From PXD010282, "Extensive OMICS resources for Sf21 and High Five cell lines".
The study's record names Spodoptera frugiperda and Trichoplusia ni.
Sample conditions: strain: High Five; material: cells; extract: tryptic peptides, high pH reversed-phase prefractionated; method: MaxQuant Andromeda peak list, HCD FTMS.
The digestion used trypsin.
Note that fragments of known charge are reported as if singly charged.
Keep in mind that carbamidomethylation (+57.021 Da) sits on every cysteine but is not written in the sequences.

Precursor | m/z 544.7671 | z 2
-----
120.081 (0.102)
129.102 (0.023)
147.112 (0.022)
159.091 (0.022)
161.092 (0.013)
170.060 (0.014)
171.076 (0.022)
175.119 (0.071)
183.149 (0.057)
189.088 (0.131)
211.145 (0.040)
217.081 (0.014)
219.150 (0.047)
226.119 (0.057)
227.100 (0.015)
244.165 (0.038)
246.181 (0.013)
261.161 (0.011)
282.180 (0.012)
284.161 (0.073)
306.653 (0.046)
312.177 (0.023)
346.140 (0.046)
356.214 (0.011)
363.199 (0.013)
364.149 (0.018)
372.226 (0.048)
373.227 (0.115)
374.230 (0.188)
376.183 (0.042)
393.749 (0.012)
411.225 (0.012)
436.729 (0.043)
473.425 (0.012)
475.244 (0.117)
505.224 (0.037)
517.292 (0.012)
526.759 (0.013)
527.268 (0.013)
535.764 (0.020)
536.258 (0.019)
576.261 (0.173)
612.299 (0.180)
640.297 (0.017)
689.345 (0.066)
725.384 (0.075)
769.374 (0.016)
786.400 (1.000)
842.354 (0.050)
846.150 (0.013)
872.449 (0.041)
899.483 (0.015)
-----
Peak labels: 612.299: y4 | 189.088: a2 | 475.244: y3 | 120.081: immonium F | 725.384: y5 | 175.119: y1 | 306.653: y4²⁺ | 346.140: b3-H2O | 436.729: y6²⁺ | 872.449: y6 | 312.177: y2 | 535.764: p-H2O²⁺ | 536.258: p-NH3²⁺ | 364.149: b3 | 217.081: b2 | 363.199: y5²⁺
Ranking:
#1 DTFLHYHR [almost certain, 99%]
Modified residues: none; Precursor mass error: -0.3 ppm; Share of listed intensity explained: 29%; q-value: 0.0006; Measured neutral mass: 1087.520 Da; Order taken from the database: D1-T2